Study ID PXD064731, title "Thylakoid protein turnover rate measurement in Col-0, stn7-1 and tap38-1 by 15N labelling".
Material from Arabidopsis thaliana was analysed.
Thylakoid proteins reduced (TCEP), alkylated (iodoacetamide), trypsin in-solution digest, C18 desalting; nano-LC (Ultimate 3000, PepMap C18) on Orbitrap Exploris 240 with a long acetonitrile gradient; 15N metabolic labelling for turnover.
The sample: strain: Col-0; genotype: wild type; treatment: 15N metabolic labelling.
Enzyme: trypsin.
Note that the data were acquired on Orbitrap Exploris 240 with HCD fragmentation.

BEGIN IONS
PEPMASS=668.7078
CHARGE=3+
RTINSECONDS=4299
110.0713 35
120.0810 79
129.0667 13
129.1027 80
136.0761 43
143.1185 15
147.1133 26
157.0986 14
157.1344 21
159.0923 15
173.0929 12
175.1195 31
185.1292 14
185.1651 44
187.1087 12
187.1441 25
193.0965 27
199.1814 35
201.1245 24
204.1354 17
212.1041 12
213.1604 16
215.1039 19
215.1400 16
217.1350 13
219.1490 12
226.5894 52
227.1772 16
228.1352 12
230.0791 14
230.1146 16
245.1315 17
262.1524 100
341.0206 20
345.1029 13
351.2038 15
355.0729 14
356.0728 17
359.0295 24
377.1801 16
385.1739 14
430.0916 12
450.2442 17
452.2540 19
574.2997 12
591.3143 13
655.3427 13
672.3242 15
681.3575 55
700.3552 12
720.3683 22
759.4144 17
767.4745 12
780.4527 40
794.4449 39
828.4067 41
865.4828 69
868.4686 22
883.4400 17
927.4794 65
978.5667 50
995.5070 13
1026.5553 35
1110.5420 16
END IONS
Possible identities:
1) VDELDKQVVIAITQTFGK, probability 99%
Formula: C90H150N22O29
Bonds covered: 12 of 17
Precursor neutral mass: 2003.102 Da
Labelled peaks:
| m/z | ion |
|---|---|
| 120.08 | immonium F |
| 129.10 | y1-H2O |
| 147.11 | y1 |
| 187.11 | a2 |
| 204.14 | y2 |
| 215.10 | b2 |
| 351.20 | y3 |
| 452.25 | y4 |
| 681.36 | y6 |
| 700.36 | b6 |
| 794.44 | y7 |
| 828.41 | b7 |
| 865.48 | y8 |
| 927.48 | b8 |
| 978.57 | y9 |
| 1026.56 | b9 |